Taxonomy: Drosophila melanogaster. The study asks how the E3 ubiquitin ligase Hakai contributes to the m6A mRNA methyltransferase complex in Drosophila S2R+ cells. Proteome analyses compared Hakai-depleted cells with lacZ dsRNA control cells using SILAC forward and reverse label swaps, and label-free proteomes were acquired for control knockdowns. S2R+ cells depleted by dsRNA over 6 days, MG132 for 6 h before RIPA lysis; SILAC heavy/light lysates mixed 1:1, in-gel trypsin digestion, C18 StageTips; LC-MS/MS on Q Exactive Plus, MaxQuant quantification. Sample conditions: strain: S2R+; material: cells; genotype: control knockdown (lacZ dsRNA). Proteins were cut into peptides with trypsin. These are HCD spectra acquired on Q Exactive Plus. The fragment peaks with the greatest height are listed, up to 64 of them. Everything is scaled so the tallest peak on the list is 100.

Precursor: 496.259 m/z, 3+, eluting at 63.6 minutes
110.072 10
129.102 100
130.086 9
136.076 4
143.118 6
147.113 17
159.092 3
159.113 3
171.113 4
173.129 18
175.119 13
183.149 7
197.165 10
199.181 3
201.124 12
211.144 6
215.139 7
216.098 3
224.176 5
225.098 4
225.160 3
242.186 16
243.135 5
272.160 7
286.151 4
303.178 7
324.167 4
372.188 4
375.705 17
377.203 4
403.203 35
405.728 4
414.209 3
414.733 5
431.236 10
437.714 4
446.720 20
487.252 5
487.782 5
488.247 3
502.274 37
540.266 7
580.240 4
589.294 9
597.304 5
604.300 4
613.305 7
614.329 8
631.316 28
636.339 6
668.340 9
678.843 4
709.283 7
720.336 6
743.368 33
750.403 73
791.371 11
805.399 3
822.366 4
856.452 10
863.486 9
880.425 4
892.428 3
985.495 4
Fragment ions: 175.119 = y1; 303.178 = y2; 431.236 = y3; 502.274 = y4; 631.316 = y5; 636.339 = y10(2+); 216.098 = b2; 614.329 = b5; 743.368 = b6; 372.188 = b6(2+); 856.452 = b7; 985.495 = b8; 286.151 = y2-NH3; 414.209 = y3-NH3; 613.305 = y5-H2O; 597.304 = b5-NH3
Candidates, best first:
1. SQRLEELEAQQR, near certain
Chemical formula: C60H103N21O23 | Cleavages seen: 8 of 11 | Order not shown by the fragments: S1-Q2, R3-E5
Looks chimeric with: SLAMTTPDR [z=2] - 201.124 = b2; 272.160 = b3; 403.203 = b4; 488.247 = y4; 589.294 = y5; 720.336 = y6; 791.371 = y7